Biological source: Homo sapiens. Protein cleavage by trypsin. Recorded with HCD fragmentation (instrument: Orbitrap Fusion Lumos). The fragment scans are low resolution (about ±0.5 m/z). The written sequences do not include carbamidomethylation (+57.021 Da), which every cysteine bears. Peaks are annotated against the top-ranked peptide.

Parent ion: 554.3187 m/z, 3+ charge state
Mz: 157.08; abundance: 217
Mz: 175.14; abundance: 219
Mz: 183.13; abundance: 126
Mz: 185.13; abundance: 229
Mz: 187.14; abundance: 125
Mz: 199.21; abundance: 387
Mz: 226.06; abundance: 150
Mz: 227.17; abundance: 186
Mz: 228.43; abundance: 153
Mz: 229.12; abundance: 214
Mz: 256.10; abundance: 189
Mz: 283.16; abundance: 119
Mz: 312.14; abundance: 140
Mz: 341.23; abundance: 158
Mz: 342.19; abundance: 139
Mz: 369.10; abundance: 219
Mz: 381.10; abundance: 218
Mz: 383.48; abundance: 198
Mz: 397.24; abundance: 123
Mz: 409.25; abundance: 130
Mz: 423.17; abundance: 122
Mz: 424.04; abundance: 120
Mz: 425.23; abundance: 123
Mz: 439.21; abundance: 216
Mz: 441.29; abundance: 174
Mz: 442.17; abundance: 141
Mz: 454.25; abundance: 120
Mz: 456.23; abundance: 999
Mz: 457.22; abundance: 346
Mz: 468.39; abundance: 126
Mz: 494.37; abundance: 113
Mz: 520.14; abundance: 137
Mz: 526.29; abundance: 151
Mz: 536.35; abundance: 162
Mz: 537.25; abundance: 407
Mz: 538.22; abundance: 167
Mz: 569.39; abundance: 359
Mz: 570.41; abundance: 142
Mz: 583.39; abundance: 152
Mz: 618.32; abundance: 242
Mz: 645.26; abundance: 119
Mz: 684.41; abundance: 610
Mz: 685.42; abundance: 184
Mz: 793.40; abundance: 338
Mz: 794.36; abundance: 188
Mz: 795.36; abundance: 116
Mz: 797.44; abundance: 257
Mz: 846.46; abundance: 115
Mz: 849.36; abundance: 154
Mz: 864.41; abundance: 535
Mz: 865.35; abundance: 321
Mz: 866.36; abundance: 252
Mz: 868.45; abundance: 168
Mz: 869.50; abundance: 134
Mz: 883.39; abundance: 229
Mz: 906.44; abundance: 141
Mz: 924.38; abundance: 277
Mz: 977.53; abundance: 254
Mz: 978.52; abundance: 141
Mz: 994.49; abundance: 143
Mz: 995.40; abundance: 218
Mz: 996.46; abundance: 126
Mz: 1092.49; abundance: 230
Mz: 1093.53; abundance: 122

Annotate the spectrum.
175.14  y1 +R
456.23  y4 +PAL
569.39  y5 +I
684.41  y6 +D
797.44  y7 +L
868.45  y8 +A
526.29  b6
583.39  b7 +G
793.40  b9 +PL
397.24  b9 2+
864.41  b10 +A
977.53  b11 +L
1092.49  b12 +D
157.08  y1-H2O
439.21  y4-NH3
226.06  b2-H2O
846.46  b10-H2O
341.23  b3 or y3-H2O
457.22  y4 M+1
570.41  y5 M+1
685.42  y6 M+1
794.36  b9 M+1
865.35  b10 M+1
978.52  b11 M+1
1093.53  b12 M+1

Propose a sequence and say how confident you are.
#1 DKPGAGGPLALDIPALR (99%)

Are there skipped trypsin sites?
Count: 0.

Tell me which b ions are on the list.
b6, b7, b9, b10, b11 and b12.

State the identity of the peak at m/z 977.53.
You are looking at b11 at m/z 977.53, which corresponds to the first 11 residues (DKPGAGGPLAL), charge 1+.